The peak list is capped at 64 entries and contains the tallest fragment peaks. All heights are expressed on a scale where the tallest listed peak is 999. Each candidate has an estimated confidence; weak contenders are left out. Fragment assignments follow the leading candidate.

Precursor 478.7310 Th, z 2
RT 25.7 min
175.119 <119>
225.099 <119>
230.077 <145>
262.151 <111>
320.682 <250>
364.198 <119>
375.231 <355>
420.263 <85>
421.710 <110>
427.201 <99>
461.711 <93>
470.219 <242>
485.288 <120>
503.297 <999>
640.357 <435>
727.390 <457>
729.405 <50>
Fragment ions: 175.119 [y1 +R] | 262.151 [y2 +S] | 375.231 [y3 +L] | 503.297 [y4 +Q] | 640.357 [y5 +H] | 320.682 [y5(2+)] | 727.390 [y6 +S] | 364.198 [y6(2+)] | 421.710 [y7(2+) +D] | 230.077 [b2 +ND] | 485.288 [y4-H2O] | 470.219 [parent-NH3(2+)] | 225.099 [int(SH)]
Sequence: NDSHQLSR
Confidence: 99%
Lower-ranked matches: none found
Mods: none | Chemical formula: C37H61N15O15 | Share of listed intensity explained: 92% | Bonds covered: 7 of 7 | Specificity: one end was not made by the enzyme

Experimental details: Taxon: Arabidopsis thaliana. The protein sample was treated with trypsin for digestion.